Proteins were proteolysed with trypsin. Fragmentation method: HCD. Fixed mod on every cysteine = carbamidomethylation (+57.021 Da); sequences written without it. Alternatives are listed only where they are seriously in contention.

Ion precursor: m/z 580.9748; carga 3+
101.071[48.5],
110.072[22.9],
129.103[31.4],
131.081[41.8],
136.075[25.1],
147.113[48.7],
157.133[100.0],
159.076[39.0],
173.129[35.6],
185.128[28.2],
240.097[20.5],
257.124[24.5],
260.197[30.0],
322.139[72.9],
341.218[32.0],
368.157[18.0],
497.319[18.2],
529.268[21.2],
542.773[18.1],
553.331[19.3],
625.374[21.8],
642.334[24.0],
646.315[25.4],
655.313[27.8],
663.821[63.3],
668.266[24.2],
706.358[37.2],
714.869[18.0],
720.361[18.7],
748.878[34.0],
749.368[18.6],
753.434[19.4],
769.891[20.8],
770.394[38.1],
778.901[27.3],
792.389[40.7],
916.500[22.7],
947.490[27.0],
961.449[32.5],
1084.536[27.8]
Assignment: ALQQQQQYQQRPPK (confident)
Share of listed intensity explained: 43%; Bond coverage: 8 of 13; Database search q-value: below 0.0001; Residues whose order the peaks leave open: A1-L2
Annotation: imm Q (101.071), y1-H2O (129.103), imm Y (136.075), y1 (147.113), a2 (157.133), b2 (185.128), y3 (341.218), y4 (497.319), y5 (625.374), y10-NH3^2 (642.334), y11-NH3^2 (706.358), y11^2 (714.869), y6 (753.434), y12-NH3^2 (770.394), y12^2 (778.901), y7 (916.500)